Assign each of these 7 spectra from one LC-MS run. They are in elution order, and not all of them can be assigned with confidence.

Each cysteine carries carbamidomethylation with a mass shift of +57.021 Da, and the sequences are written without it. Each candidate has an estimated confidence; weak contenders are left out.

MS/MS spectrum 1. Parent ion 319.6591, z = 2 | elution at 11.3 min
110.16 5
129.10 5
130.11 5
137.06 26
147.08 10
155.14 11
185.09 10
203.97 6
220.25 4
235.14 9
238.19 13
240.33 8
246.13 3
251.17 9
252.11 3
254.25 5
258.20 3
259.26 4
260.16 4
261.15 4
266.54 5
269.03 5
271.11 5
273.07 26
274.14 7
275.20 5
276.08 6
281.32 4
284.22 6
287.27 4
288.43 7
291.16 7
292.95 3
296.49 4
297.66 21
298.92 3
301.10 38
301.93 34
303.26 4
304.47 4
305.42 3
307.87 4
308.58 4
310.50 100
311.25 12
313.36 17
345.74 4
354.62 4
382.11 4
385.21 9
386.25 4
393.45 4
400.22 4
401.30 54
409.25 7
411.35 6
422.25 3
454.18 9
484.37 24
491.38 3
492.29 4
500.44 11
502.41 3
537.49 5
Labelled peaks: none
Candidate: unidentified

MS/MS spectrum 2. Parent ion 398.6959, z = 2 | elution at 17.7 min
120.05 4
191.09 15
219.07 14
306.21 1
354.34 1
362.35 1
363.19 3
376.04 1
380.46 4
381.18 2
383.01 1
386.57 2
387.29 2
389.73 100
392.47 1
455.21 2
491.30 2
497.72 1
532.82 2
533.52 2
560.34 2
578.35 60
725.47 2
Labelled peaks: 491.30 = y4; 578.35 = y5; 363.19 = y6++; 219.07 = b2; 306.21 = b3; 560.34 = y5-H2O; 191.09 = a2; 389.73 = parent-H2O++; 120.05 = imm(F)
Candidate: AFSENTK, probability 80%

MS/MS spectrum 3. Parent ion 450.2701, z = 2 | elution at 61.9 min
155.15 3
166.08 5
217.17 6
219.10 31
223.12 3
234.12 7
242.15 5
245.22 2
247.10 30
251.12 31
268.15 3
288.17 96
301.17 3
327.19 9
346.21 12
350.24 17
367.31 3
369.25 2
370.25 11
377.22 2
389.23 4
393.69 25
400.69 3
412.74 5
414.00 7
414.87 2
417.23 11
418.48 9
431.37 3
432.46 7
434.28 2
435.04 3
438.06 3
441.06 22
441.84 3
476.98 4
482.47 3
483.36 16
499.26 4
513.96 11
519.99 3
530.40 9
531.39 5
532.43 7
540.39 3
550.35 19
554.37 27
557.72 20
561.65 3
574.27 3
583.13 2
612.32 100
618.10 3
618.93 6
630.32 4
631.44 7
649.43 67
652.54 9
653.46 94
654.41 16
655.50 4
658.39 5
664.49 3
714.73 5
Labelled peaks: 288.17 = y2; 530.40 = y4; 658.39 = y5; 393.69 = y6++; 242.15 = b2; 370.25 = b3; 499.26 = b4; 612.32 = b5; 441.06 = parent-H2O++
Candidate: IQQELIR, probability 35%; or VGIVNLER, probability 5%

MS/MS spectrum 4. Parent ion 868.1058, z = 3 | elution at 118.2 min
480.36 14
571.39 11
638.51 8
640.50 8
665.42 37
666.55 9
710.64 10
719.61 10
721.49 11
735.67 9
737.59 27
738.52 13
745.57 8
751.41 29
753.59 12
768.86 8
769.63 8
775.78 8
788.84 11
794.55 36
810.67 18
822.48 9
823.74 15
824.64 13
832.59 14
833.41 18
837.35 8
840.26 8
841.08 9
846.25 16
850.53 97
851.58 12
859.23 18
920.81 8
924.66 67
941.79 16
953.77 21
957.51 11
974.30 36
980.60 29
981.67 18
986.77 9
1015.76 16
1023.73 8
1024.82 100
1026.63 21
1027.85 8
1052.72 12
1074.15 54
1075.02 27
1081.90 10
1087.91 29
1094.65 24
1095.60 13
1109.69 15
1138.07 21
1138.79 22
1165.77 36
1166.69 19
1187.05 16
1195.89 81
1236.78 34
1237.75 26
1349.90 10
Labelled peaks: none
Candidate: unknown

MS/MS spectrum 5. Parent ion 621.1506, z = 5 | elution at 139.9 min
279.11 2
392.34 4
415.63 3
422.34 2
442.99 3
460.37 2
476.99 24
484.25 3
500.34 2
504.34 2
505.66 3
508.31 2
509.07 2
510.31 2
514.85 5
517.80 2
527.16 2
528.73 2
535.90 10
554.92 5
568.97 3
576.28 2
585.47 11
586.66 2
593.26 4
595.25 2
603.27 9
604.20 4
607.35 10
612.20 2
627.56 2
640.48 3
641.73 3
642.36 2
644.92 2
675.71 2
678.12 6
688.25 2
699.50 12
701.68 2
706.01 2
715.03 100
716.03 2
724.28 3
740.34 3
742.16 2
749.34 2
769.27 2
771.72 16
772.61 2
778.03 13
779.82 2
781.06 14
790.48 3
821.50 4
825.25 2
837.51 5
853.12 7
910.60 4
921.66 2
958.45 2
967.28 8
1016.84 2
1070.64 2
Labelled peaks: 595.25 = y5; 715.03 = y13++; 771.72 = y14++; 910.60 = y16++; 607.35 = y16+++; 967.28 = y17++; 778.03 = y21+++; 527.16 = b5; 640.48 = b6; 535.90 = b10++; 585.47 = b11++; 699.50 = b13++; 781.06 = b14++; 837.51 = b15++
Candidate: NKGVQLMLDAVIDYLPSPLDVKPIIGHR, probability 99%
Modified residues: none; Elemental formula: C141H233N37O39S; Precursor mass error: +1.9 ppm

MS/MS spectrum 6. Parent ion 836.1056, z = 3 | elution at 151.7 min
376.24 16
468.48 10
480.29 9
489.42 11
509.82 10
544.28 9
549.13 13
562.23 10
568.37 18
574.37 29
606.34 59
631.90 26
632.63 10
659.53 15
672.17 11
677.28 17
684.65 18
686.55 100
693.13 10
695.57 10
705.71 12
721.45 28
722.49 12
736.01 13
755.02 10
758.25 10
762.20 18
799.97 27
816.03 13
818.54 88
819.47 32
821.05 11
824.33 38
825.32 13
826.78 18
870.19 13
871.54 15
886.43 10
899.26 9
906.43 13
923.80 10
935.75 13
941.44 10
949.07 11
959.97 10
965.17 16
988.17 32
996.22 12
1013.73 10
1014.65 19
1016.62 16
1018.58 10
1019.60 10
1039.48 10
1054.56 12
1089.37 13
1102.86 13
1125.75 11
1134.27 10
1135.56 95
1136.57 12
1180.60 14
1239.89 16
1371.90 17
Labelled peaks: none
Candidate: no reliable match

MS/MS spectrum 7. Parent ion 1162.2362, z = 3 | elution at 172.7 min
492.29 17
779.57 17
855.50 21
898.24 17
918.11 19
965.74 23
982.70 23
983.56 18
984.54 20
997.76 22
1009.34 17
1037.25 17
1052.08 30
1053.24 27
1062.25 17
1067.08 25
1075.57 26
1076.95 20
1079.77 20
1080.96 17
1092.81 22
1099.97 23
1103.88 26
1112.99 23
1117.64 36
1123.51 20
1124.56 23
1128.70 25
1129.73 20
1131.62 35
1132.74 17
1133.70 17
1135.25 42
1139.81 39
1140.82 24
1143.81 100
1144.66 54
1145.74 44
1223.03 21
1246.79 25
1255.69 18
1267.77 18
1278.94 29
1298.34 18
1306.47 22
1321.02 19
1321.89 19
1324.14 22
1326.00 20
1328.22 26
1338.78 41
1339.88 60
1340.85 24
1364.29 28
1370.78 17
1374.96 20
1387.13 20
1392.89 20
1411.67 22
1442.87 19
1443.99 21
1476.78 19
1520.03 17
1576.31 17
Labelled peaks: none
Candidate: no confident match

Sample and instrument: organism=Staphylococcus aureus subsp. aureus str. Newman. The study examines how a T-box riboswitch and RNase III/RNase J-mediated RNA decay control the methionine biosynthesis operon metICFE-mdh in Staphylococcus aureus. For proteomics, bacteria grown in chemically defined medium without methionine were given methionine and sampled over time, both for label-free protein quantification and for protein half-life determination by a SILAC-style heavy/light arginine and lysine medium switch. Glass-bead lysis, TCEP reduction, iodoacetamide alkylation, tryptic in-solution digest, C18 ZipTip desalting; nanoLC (20 cm C18, 180 min acetonitrile gradient) on Orbitrap Elite/Velos Pro, full scan at 60,000 resolution, top-20 CID MS/MS in ion trap. Proteolytic enzyme: trypsin. Dissociation method: CID. The fragment scans are low resolution (about ±0.5 m/z).